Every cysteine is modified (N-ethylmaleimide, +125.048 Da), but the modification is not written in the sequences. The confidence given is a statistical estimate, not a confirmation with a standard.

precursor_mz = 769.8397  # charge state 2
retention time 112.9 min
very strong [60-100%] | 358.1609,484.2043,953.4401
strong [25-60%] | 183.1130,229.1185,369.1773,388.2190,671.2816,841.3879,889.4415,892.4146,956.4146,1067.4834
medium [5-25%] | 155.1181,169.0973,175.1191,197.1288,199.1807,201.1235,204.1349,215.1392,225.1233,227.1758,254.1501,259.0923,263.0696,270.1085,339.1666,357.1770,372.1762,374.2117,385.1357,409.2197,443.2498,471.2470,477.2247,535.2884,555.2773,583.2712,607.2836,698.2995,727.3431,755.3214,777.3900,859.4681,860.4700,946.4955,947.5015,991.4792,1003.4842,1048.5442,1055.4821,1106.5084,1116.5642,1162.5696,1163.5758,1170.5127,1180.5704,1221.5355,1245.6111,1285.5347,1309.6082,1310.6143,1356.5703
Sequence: [Delta:H(2)C(2)]-VGADDVDGIDM[Oxidation]AYR
Conf.: very likely, 90%
Lower-ranked matches: none found
Modifications: an acetaldehyde adduct on the N-terminus and oxidation on M11
Calculated mass: 1537.6719 Da
Bonds covered: 10 of 13
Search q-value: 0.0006
Peak labels:
155.1181: a2
175.1191: y1
183.1130: b2
254.1501: b3
369.1773: b4
409.2197: y3
484.2043: b5
555.2773: a6
583.2712: b6
607.2836: y5-CH4SO
671.2816: y5
698.2995: b7
755.3214: b8
777.3900: y7-CH4SO
841.3879: y7
892.4146: y8-CH4SO
956.4146: y8
991.4792: y9-CH4SO
1055.4821: y9
1106.5084: y10-CH4SO
1170.5127: y10
1221.5355: y11-CH4SO
1285.5347: y11
1356.5703: y12

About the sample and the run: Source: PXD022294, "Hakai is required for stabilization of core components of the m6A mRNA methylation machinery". Species sampled: Drosophila melanogaster. Sample conditions: strain: S2R+; material: cells; genotype: control knockdown (lacZ dsRNA). enzyme=trypsin. Peptides were fragmented with HCD and the spectra were recorded on Q Exactive Plus.